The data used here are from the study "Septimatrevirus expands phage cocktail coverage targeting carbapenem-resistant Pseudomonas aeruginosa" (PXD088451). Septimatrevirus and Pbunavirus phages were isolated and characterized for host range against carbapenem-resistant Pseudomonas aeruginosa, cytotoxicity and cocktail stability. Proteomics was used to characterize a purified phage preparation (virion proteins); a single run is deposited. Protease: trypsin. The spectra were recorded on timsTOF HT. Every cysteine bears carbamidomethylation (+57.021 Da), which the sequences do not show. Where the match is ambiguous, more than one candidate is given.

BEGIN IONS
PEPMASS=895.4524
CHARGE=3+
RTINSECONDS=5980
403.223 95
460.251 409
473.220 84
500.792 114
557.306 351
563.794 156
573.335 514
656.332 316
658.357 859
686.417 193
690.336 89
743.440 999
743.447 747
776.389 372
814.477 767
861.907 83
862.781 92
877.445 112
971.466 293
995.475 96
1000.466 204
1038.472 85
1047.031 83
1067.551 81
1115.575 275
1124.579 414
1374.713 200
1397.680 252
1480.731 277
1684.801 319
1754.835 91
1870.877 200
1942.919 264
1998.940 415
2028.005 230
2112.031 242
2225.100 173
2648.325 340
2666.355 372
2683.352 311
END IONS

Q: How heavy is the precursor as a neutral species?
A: Evaluating 3 × (m/z − 1.00728) gives 2683.335 Da.

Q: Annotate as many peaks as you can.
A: 403.22 [y3 +DIR]; 460.25 [y4 +G]; 573.34 [y5 +I]; 686.42 [y6 +I]; 743.44 [y7 +G]; 814.48 [y8 +A]; 1115.58 [y10 +DW]; 1374.71 [y13 +STA]; 557.31 [b5]; 658.36 [b6 +T]; 1067.55 [b10]; 1124.58 [b11 +G]; 1397.68 [b13 +WS]; 1684.80 [b16 +TAD]; 1870.88 [b17 +W]; 1998.94 [b19 +AG]; 2112.03 [b20 +I]; 2225.10 [b21 +I]; 1480.73 [b14-18]

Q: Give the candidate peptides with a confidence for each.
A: {"LPAFQTPPSQGWSTADWAGIIGDIR": "99%"}

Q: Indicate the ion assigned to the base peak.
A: It is y7 at m/z 743.440: the last 7 residues (GIIGDIR), charge 1+.

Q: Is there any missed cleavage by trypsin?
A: Zero.

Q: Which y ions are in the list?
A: y3, y4, y5, y6, y7, y8, y10 and y13.